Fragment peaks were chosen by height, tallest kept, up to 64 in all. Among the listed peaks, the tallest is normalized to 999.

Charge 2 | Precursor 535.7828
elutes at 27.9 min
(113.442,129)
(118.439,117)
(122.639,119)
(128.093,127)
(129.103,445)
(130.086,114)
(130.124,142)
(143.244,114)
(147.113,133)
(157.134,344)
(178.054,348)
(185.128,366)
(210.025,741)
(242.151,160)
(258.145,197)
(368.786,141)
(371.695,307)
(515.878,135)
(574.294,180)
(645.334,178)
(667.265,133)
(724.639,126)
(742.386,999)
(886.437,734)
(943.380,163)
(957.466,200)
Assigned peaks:
574.29: y5
645.33: y6 +A
742.39: y7 +P
371.70: y7++
886.44: y9 +GS
957.47: y10 +A
185.13: b2 +LA
242.15: b3 +G
157.13: a2
First choice: LAGSPAAQAER (almost certain)
Mods: none; Precursor error: -0.5 ppm; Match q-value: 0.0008; Precursor neutral mass: 1069.551 Da

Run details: For digestion, trypsin was used. Which instrument and fragmentation? Q Exactive and HCD.